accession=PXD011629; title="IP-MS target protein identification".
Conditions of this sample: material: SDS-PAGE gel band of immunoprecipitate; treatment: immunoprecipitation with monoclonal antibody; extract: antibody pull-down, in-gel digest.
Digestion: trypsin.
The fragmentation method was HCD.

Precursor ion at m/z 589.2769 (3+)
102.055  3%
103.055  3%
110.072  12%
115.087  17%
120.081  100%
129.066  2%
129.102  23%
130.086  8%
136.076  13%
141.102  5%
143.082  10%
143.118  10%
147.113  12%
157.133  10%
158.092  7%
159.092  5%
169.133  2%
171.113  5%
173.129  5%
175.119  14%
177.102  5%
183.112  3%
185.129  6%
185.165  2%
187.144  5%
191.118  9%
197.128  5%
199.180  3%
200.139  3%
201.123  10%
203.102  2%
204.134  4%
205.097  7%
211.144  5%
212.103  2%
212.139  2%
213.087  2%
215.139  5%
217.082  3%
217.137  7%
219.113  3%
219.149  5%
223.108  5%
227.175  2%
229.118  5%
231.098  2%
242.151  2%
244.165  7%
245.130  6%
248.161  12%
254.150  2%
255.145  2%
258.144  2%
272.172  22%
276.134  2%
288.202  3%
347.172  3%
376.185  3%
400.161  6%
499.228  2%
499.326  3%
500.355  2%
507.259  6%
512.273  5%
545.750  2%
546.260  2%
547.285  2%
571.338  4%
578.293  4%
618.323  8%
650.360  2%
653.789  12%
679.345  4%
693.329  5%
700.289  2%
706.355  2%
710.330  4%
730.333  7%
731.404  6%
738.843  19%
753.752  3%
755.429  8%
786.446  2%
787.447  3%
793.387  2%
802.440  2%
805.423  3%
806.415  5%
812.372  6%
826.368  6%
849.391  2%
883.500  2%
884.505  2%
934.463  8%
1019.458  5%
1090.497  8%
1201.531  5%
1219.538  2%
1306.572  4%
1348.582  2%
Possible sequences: unidentified